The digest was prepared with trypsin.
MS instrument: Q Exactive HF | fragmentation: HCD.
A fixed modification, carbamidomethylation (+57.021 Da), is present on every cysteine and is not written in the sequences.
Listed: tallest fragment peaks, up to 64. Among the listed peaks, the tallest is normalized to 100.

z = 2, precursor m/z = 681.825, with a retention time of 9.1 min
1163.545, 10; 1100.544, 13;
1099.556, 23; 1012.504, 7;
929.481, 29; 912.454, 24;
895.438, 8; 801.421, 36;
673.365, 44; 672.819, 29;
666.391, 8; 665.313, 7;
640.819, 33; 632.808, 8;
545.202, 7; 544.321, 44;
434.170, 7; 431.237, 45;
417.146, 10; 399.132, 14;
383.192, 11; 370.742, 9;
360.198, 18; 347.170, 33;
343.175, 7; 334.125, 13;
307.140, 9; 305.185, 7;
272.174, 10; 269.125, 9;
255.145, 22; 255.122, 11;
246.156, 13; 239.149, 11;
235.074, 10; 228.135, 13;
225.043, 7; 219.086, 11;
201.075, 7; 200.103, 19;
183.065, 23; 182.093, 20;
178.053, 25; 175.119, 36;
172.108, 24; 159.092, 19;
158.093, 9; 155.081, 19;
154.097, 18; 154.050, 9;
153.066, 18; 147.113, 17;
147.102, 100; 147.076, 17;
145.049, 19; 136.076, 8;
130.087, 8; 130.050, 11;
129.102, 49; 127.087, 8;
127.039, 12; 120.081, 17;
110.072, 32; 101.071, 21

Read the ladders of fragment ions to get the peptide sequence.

A precursor at m/z 681.825 with charge 2+ means a neutral mass of 1361.635 Da.

Starting from water plus a proton (19.018), the y series reads from the C-terminus:
y1 175.119: +156.101 = R
y2 246.156: +71.037 = A
y3 360.198: +114.042 = N
y4 431.237: +71.039 = A
y5 544.321: +113.084 = L/I
y6 673.365: +129.044 = E
y7 801.421: +128.056 = Q
y8 929.481: +128.060 = Q
y10 1163.545: +234.064 = a gap consistent with M(+15.99) + S
Final y -> MH+: 199.10 = a gap consistent with A + Q

b series | from N-terminus | start H+ (1.007):
b2 200.103: +199.096 = a gap consistent with A + Q
b4 434.170: +234.067 = a gap consistent with M(+15.99) + S

Together the steps give {199.096}{234.067}QQELANAR, with each open stretch written as its mass. Each L may be isoleucine.

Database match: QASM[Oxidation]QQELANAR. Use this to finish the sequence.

Gap 199.096 -> QA (199.096)
Gap 234.067 -> SM[Oxidation] (234.067)
The whole peptide comes to 1361.636 Da, against 1361.635 measured.

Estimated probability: 99%
Interpreted peaks: 175.119 = y1+, 246.156 = y2+, 360.198 = y3+, 431.237 = y4+, 544.321 = y5+, 673.365 = y6+, 801.421 = y7+, 929.481 = y8+, 1163.545 = y10+, 200.103 = b2+, 434.170 = b4+, 158.093 = y1-NH3+, 343.175 = y3-NH3+, 912.454 = y8-NH3+, 1099.556 = y10-CH4SO+, 182.093 = b2-H2O+, 269.125 = b3-H2O+, 417.146 = b4-NH3+, 545.202 = b5-NH3+, 101.071 = a1+, 172.108 = a2+, 672.819 = precursor-H2O++